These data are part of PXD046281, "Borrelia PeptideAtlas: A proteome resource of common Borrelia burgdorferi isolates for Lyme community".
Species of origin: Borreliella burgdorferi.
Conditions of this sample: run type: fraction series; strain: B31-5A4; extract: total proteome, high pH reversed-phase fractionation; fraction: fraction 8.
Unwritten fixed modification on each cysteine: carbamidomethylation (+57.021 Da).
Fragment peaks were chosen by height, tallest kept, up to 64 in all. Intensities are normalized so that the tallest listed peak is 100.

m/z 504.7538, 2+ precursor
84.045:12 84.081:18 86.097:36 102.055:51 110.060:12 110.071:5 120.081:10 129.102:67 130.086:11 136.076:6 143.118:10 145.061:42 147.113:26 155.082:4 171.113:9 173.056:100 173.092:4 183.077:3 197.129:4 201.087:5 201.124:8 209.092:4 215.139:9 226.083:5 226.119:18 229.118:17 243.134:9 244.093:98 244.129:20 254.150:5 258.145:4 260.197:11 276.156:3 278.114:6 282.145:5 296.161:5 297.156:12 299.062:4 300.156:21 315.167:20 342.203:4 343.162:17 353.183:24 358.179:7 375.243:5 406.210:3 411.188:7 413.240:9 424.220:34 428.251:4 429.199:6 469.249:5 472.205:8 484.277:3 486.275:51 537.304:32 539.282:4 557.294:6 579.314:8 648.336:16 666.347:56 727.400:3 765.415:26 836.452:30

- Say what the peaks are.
  147.113 [y1], 424.220 [y3], 537.304 [y4], 765.415 [y6], 244.093 [b2], 472.205 [b4], 129.102 [y1-H2O], 130.086 [y1-NH3], 244.129 [y2-NH3], 406.210 [y3-H2O], 226.083 [b2-H2O], 102.055 [a1], 342.203 [int. N(deam)II], 343.162 [int. NN(deam)I], 84.045 [imm. E-H2O], 84.081 [imm. K-NH3], 86.097 [imm. L/I], 136.076 [imm. Y]

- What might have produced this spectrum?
  ENN(deam)IIYNK
Confidence in the match: high, 99%

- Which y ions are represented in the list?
  y1, y3, y4 and y6.

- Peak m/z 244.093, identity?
  m/z 244.093 is labelled b2, which refers to the first 2 residues (EN), charge 1+.

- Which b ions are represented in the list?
  b2 and b4.